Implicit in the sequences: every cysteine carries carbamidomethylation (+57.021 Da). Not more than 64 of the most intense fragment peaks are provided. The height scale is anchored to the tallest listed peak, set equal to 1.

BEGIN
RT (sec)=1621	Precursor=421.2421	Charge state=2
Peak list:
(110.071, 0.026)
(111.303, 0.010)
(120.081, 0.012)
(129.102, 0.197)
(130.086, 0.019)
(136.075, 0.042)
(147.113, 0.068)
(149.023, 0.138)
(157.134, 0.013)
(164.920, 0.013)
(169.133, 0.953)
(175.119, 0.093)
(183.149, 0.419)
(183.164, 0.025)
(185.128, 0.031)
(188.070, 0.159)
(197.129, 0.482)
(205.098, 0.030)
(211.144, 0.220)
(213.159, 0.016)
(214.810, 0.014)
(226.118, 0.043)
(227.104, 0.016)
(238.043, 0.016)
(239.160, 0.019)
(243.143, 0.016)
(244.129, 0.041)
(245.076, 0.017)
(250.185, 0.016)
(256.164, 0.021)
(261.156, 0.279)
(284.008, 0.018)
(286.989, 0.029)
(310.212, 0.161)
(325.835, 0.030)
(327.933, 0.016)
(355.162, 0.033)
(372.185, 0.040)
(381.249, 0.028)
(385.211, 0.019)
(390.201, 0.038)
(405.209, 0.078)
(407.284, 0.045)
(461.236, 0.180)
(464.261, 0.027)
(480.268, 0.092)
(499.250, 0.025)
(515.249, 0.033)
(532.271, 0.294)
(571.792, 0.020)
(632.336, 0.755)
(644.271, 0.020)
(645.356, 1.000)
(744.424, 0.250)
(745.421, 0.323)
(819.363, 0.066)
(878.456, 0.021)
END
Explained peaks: y_1-H2O (129.102) | y_1-NH3 (130.086) | y_1 (147.113) | int LA-CO (157.134) | a_2 (169.133) | int LA (185.128) | b_2 (197.129) | int VL (213.159) | y_2-H2O (243.143) | y_2-NH3 (244.129) | int LAA (256.164) | y_2 (261.156) | b_3 (310.212) | y_3-H2O (372.185) | b_4 (381.249) | y_3 (390.201) | y_4 (461.236) | y_5-NH3 (515.249) | y_5 (532.271) | y_6 (645.356) | y_7 (744.424)
Peptide call: PVLAAENK
Confidence: confident, 99%
Mods: none; Error: -1.0 ppm; Matched intensity: 59%; Bond coverage: 7 of 7; Measured neutral mass: 840.470 Da; Order not shown by the fragments: none

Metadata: The sample derives from Homo sapiens. The fragments were produced by HCD.